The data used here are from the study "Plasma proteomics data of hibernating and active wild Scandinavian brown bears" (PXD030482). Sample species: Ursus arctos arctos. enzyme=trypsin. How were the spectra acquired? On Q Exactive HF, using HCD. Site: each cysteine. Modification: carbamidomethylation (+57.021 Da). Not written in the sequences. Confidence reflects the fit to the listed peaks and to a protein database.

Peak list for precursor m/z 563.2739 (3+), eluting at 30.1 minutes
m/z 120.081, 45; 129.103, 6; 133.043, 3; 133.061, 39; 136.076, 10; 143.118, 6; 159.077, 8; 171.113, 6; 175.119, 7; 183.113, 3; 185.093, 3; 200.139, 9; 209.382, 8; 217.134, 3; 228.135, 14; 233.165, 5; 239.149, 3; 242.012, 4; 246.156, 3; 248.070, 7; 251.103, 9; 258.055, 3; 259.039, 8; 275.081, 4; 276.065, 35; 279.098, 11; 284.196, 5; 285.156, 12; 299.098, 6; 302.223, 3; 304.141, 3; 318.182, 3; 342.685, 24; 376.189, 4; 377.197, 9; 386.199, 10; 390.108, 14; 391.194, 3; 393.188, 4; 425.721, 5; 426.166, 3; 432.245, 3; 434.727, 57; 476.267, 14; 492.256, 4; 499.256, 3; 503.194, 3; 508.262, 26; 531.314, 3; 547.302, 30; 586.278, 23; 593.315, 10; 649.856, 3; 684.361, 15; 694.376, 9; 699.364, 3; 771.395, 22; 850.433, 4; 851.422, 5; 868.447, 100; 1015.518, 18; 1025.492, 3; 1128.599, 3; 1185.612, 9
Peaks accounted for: y1 +R = 175.119, y2 +A = 246.156, y3 +M = 377.197, y4 +V = 476.267, y5 +A = 547.302, y6 +H = 684.361, y6^2 = 342.685, y7 +S = 771.395, y7^2 = 386.199, y8 +P = 868.447, y8^2 = 434.727, y9 +F = 1015.518, y9^2 = 508.262, y10 +L = 1128.599, y11 +G = 1185.612, y11^2 = 593.315, y12^2 +L = 649.856, b2 +DC = 276.065, b3 +N = 390.108, b4 +L = 503.194, y8-18 = 850.433, y8-17 = 851.422, y8-18^2 = 425.721, y9-18^2 = 499.256, b2-18 = 258.055, a2 = 248.070, internal LG-28 = 143.118, internal LG = 171.113, internal PS = 185.093, internal NL-28 = 200.139, internal NL = 228.135, internal CN = 275.081, internal LGL = 284.196, internal NLG = 285.156, internal GLF = 318.182, internal PSHA = 393.188, internal PSHAV = 492.256, imm. F = 120.081, imm. C(cam) = 133.043
Candidates:
1. DCNLGLFPSHAVMAR	99%
Mods: only the fixed ones
Formula: C72H114N22O21S2
Monoisotopic mass: 1686.7970 Da
Mass error: +1.7 ppm
Intensity explained: 75%
Bonds covered: 13 of 14
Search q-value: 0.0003